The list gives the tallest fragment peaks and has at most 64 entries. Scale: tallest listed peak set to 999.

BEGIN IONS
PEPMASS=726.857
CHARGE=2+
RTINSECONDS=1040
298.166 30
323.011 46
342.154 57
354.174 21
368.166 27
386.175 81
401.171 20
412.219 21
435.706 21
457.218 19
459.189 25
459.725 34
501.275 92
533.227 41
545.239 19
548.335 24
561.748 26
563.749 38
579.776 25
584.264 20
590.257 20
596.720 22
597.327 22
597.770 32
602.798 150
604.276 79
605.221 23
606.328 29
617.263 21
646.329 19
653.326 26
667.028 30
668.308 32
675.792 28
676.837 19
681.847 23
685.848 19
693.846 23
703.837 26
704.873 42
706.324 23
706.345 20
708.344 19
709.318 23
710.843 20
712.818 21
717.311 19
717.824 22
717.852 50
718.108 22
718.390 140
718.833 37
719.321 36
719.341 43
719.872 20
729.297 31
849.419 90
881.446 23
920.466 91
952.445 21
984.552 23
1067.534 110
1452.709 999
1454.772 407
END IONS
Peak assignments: y8 at 718.390; y9 at 849.419; y10 at 920.466; y11 at 1067.534; y12++ at 602.798; y13++ at 653.326; b5 at 604.276; b11++ at 561.748; b3-H2O at 368.166; b6-H2O at 717.311; precursor-H2O++ at 717.852; precursor at 1452.709; internal-THFA at 457.218
Peptide call: FTHFAMGAAGMALK (almost certain, 99%)
Mods: none; Formula: C66H101N17O16S2; Monoisotopic mass: 1451.7054 Da; Backbone bonds with an ion: 7 of 13; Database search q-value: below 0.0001; Protein: 3-oxoacyl-[acyl-carrier-protein] synthase 2 (Amuc_1327, B2UKM8); Protein positions: 75-88; Neutral mass: 1451.699 Da; Stretches of unproven order: G7-M11, A12-K14

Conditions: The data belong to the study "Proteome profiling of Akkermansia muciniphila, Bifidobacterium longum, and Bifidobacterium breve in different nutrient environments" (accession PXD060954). Taxonomy: Akkermansia muciniphila ATCC BAA-835. The sample: strain: ATCC BAA-835; treatment: monoculture; medium: BHI base medium; material: cell pellet; time: 24 h. Digestion was done with trypsin. The data come from timsTOF Pro.